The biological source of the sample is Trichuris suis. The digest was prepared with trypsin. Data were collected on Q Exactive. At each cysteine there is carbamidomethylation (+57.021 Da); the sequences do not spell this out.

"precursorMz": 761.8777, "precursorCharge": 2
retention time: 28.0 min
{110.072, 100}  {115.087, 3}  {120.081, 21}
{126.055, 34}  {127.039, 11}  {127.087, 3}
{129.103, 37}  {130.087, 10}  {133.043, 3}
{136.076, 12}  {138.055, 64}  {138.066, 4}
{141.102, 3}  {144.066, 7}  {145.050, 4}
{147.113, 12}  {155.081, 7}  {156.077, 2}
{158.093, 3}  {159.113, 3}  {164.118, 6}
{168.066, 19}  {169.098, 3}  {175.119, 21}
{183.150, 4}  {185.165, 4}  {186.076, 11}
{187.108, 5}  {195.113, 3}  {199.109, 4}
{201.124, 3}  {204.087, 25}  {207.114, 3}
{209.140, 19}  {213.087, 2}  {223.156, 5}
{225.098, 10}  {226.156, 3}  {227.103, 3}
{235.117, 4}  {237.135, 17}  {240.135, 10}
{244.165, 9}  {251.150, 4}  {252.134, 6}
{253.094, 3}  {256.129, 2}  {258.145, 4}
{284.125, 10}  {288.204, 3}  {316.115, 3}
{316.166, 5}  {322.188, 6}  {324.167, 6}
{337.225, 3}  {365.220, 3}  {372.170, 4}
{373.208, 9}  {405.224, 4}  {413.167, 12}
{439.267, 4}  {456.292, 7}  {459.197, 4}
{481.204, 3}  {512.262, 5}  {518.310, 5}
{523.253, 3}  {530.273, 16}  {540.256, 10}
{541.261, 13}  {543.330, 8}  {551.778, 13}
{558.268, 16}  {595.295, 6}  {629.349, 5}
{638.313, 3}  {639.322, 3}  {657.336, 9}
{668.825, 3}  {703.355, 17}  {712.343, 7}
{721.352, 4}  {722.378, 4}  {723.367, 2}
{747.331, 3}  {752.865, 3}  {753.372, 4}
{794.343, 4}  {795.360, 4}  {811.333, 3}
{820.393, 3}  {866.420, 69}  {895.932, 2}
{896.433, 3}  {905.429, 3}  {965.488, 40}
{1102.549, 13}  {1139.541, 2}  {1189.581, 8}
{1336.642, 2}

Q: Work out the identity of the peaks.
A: 110.072: imm. H, 120.081: imm. F, 133.043: imm. C(cam), 136.076: imm. Y, 158.093: y1-NH3, 159.113: a2, 169.098: b2-H2O, 175.119: y1, 187.108: b2, 209.140: internal HV-CO, 225.098: internal SH, 237.135: internal HV, 256.129: internal SPA, 288.204: y2, 316.166: b3-H2O, 324.167: internal SHV, 372.170: internal FSH, 439.267: y4-NH3, 456.292: y4, 459.197: internal SFSH, 530.273: a5, 540.256: b5-H2O, 543.330: y5, 551.778: y9 2+, 558.268: b5, 595.295: y10 2+, 639.322: b6-H2O, 657.336: b6, 668.825: y11 2+, 703.355: y6, 712.343: y12 2+, 753.372: prec-NH3 2+, 820.393: b7, 866.420: y7, 965.488: y8, 1102.549: y9, 1189.581: y10, 1336.642: y11

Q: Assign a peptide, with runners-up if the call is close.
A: VSFSHVYCSPALR
Probability correct: 0.99

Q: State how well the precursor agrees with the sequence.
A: The calculated m/z comes out at 761.8772, for an error of +0.7 ppm.